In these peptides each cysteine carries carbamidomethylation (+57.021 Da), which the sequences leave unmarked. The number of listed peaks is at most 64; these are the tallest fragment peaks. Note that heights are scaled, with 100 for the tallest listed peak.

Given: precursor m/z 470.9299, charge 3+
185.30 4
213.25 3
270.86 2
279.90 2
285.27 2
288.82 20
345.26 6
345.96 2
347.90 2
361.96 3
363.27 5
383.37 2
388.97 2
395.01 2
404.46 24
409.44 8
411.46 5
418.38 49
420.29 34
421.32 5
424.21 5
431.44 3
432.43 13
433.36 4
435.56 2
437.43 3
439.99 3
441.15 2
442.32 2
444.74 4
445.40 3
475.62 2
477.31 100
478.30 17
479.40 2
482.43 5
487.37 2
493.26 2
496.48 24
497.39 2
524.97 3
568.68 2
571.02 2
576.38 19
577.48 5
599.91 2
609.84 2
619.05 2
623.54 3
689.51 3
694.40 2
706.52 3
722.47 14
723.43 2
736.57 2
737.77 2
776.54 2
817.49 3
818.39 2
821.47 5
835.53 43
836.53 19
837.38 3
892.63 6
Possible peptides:
1) ASVHEVVLVGGSTR (99%)
Modified residues: none
Elemental formula: C60H103N19O20
Bonds covered: 6 of 13
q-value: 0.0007
From protein: Heat shock protein 70 (Q6WGI4)
Measured neutral mass: 1409.768 Da
Ions assigned: 477.31 [y5], 418.38 [b8++], 835.53 [b8], 420.29 [y4], 496.48 [b10++], 288.82 [y6++], 836.53 [b8 13C], 576.38 [y6], 478.30 [y5 13C], 722.47 [b7], 409.44 [b8-H2O++], 421.32 [y4 13C], 363.27 [y3], 524.97 [b11++], 361.96 [b7++], 689.51 [y7], 817.49 [b8-H2O], 395.01 [y8++], 723.43 [b7 13C], 818.39 [b8-H2O 13C]

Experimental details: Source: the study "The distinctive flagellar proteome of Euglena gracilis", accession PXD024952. The sample was taken from Euglena gracilis. enzyme=trypsin. Peptides were fragmented with CID and the spectra were recorded on LTQ Orbitrap Velos. Fragment m/z values are accurate only to about 0.5.